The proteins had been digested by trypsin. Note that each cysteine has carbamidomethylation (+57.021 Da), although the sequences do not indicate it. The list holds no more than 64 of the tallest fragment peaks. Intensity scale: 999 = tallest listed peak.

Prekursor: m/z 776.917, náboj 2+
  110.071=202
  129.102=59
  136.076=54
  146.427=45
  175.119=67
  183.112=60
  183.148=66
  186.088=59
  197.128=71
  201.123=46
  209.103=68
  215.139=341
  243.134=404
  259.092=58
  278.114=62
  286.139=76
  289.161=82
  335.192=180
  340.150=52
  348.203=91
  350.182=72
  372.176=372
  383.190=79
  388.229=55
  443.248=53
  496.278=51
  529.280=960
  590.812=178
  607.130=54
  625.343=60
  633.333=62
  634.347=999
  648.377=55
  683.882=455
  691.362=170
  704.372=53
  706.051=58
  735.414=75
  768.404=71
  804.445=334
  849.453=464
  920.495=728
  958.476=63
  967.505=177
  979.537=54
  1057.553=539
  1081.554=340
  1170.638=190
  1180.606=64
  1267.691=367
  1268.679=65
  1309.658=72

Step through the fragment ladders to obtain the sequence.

The precursor has m/z 776.917 and charge 2+, which gives a neutral mass of 1551.819 Da.

y ladder, read from the C-terminal end, beginning with water plus a proton (19.018):
y1 175.119: +156.101 = R
y2 289.161: +114.042 = N
y3 388.229: +99.068 = V
y5 648.377: +260.148 = a mass that would fit F + L/I
y6 735.414: +87.037 = S
y7 849.453: +114.039 = N
y8 920.495: +71.042 = A
y9 1057.553: +137.058 = H
y10 1170.638: +113.085 = L/I
y11 1267.691: +97.053 = P
MH+ exceeds the last y ion by 285.14, corresponding to a mass that would fit E + R, or V + W

b ions: N-terminus first, starting mass one proton (1.007):
b? 286.139: +285.132 = a mass that would fit E + R, or V + W
b? 383.190: +97.051 = P
b? 496.278: +113.088 = L/I
b? 633.333: +137.055 = H
b? 704.372: +71.039 = A

Sequence with mass gaps: [285.132]PLHANS[260.148]VNR. Any L could be I.

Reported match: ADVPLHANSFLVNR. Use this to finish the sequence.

- ADV: calculated 285.132, observed 285.132
- FL: calculated 260.152, observed 260.148
Calculated mass 1551.816 Da; observed 1551.819 Da.

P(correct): 0.99
Matched peaks: 110.071 is imm H, 175.119 is y(1), 186.088 is AN internal, 197.128 is VP internal, 209.103 is HA internal, 286.139 is b(3), 289.161 is y(2), 348.203 is PLH internal, 383.190 is b(4), 388.229 is y(3), 496.278 is b(5), 529.280 is y(9)++, 625.343 is y(11)-H2O++, 633.333 is b(6), 634.347 is y(11)++, 648.377 is y(5), 683.882 is y(12)++, 704.372 is b(7), 735.414 is y(6), 768.404 is precursor-NH3++, 849.453 is y(7), 920.495 is y(8), 1057.553 is y(9), 1170.638 is y(10), 1267.691 is y(11)